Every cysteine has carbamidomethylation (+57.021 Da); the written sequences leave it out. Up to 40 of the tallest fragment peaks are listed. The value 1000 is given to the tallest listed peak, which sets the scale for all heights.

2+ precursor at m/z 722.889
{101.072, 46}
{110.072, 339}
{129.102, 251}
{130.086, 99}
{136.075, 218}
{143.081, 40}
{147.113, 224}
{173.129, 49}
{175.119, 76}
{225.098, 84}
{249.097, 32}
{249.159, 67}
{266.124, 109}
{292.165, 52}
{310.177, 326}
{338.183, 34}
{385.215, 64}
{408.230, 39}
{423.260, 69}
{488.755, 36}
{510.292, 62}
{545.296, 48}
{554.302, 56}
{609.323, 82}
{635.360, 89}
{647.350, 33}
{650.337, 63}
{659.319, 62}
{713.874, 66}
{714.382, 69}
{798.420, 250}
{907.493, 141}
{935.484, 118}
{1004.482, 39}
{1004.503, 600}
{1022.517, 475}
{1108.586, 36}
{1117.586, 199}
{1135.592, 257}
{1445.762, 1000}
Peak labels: 1004.50 [b8-H2O], 1022.52 [b8], 110.07 [Imm-H], 310.18 [y2], 1135.59 [b9], 129.10 [y1-H2O], 798.42 [b6], 147.11 [y1], 136.08 [Imm-Y], 1117.59 [b9-H2O], 907.49 [a7], 935.48 [b7], 130.09 [y1-NH3], 635.36 [b5], 225.10 [internal HS], 714.38 [precursor-NH3++], 423.26 [y3], 713.87 [precursor-H2O++], 385.22 [b3], 510.29 [y4], 292.17 [y2-H2O], 338.18 [internal HSL], 647.35 [y5]
Peptide: IDRHLYHSLYK
Match probability: 99%
PTMs: none
Elemental formula: C67H101N19O17
Matched intensity: 69%
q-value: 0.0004
Protein match: Ribosomal protein L19 (DASC09_034210, A0AAV5QN92)
Order taken from the database: I1-R3, H4-L5

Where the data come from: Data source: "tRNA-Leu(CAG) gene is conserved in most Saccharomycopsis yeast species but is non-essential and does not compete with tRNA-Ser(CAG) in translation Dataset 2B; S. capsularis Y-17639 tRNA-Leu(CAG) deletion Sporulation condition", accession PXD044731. The sample was taken from Saccharomycopsis capsularis. The sample: strain: NRRL Y-17639; genotype: tRNA-Leu(CAG) deletion; material: cells; treatment: sporulation condition; medium: YM agar; time: 24 days at 25 °C. Protease for the digest: trypsin. Acquisition was done on Q Exactive. Fragments with a clear isotope pattern were recalculated as singly charged ions.